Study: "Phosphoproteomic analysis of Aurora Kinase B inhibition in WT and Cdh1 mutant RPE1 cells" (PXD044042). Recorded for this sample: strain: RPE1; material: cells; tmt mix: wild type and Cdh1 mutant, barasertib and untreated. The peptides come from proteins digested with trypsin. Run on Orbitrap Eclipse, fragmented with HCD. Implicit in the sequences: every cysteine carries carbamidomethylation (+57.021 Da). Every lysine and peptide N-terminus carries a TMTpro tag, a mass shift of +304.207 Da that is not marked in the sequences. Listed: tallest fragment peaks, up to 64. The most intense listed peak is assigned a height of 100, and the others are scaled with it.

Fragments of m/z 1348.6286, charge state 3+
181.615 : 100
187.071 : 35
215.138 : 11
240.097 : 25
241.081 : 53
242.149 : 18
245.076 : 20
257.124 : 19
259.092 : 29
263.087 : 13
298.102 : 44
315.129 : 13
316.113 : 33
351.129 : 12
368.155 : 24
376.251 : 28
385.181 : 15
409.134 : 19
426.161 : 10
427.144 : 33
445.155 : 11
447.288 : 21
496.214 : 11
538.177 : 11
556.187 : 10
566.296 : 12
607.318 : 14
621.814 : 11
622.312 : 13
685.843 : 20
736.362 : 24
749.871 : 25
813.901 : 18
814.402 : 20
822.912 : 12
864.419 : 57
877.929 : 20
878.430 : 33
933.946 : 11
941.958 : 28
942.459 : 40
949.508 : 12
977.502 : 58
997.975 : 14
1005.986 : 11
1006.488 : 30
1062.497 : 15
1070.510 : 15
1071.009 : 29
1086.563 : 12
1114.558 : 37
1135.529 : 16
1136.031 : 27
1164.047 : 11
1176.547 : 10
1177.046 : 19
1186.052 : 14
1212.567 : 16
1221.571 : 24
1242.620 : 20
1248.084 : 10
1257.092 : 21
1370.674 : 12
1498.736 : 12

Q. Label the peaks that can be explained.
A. b6 = 977.50, b5 = 864.42, internal GEE-18 = 298.10, b13^2 isotope = 942.46, b7 = 1114.56, internal GEE = 316.11, b12^2 isotope = 878.43, b15^2 isotope = 1071.01, b1 = 376.25, b13^2 = 941.96, b10^2 = 749.87, b4 = 736.36, b2 = 447.29, y2-18 = 245.08, b11^2 isotope = 814.40, b8 = 1242.62, b12^2 = 877.93, b9^2 = 685.84, b17-17^2 = 1177.05, b11^2 = 813.90, b18-17^2 = 1212.57, b15^2 = 1070.51, internal QQQ = 385.18, b3 = 607.32, y2 = 263.09, b8^2 isotope = 622.31, internal QGE = 315.13, b10 = 1498.74, a7 = 1086.56, b9 = 1370.67, a6 = 949.51, internal GEEE = 445.16, b8^2 = 621.81, b14^2 = 1005.99, b17-18^2 = 1176.55, b19-17^2 = 1248.08

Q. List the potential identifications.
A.
* AACEQLHQQQQQQQEETAAATLLLQGEEEGEED, 99%

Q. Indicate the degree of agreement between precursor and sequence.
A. From the calculated m/z, 1348.6280, an error of +0.4 ppm follows.

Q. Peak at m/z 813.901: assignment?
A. The signal at m/z 813.901 is annotated b11^2: the first 11 residues (AACEQLHQQQQ), charge 2+.